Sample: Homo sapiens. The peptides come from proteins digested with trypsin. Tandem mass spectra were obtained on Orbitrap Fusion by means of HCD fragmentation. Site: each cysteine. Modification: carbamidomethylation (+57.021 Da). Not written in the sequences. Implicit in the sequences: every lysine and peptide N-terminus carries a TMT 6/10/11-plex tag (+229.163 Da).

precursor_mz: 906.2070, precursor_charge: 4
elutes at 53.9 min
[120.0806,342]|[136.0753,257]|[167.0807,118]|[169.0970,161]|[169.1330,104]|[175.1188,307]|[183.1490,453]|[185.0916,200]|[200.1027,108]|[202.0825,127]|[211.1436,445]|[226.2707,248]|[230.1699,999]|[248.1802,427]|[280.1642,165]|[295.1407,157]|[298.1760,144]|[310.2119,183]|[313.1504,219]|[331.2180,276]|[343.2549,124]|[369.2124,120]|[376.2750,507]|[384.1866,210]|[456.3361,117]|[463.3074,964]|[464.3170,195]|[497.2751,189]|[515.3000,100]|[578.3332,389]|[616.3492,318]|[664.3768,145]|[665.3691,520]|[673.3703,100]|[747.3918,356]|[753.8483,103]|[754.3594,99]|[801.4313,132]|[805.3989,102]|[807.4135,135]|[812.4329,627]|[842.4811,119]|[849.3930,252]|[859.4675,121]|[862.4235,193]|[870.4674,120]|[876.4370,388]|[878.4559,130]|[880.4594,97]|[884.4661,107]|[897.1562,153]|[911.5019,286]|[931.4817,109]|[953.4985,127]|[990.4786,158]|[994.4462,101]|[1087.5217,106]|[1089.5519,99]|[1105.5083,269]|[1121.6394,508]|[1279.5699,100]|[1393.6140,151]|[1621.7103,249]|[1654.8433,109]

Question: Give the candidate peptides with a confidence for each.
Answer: TPSTMENDSSNLDPSQAPSLAQPLVFSN[+0.9840]SK - 0.99

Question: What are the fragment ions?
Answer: 120.08: imm. F | 167.08: internal PS-H2O | 169.10: internal AP | 183.15: internal PL-CO | 185.09: internal PS | 200.10: internal QA | 202.08: internal SN | 211.14: internal PL | 230.17: tag ion | 280.16: internal PSL-H2O | 295.14: internal PSQ-H2O | 298.18: internal PSL | 310.21: internal PLV | 313.15: internal PSQ | 331.22: b1 | 369.21: internal APSL | 376.28: y1 | 384.19: internal PSQA | 463.31: y2 | 497.28: internal PSLAQ | 515.30: b3 | 578.33: y3 | 616.35: b4 | 665.37: y4 | 747.39: b5 | 812.43: y5 | 876.44: b6 | 911.50: y6 | 990.48: b7 | 1105.51: b8 | 1121.64: y8 | 1279.57: b10 | 1393.61: b11 | 1621.71: b13

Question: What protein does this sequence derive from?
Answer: Ubiquitin-associated protein 2-like (UBAP2L, Q14157), residues 291 to 320.

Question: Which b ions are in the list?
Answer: b1, b3, b4, b5, b6, b7, b8, b10, b11 and b13.